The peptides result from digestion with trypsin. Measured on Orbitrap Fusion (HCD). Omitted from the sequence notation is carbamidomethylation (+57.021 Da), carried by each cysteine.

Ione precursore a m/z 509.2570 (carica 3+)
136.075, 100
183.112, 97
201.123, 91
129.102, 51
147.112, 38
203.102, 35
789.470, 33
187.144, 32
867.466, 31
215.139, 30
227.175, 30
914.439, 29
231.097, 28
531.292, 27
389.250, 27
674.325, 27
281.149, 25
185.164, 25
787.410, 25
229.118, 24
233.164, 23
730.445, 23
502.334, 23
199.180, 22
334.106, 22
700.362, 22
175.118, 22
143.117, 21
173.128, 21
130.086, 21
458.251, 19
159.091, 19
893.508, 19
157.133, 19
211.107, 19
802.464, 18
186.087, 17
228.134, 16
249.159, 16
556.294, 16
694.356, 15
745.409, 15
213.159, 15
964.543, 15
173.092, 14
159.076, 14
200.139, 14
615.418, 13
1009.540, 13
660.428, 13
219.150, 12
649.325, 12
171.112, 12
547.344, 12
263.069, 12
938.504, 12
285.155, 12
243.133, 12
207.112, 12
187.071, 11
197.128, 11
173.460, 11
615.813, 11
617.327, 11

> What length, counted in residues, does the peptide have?
The peptide is 13 residues long.

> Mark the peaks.
- y1, 147.112
- y3, 389.250
- y4, 502.334
- y5, 615.418
- y6, 730.445
- y7, 893.508
- y8, 964.543
- y9^2, 556.294
- y11^2, 649.325
- b2, 229.118
- y1-H2O, 129.102
- y1-NH3, 130.086
- y11-CH4SO^2, 617.327
- b2-H2O, 211.107
- a2, 201.123
- int. ADM[Oxidation], 334.106
- imm Y, 136.075

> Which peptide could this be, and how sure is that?
1) EVADM[Oxidation]AYDIINKK: 99%

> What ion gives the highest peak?
The peak at m/z 136.075 is imm Y: the immonium ion of tyrosine.

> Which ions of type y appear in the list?
y1, y3, y4, y5, y6, y7, y8, y9 and y11.

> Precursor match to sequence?
Compared with the calculated m/z (509.2571), the error amounts to -0.1 ppm.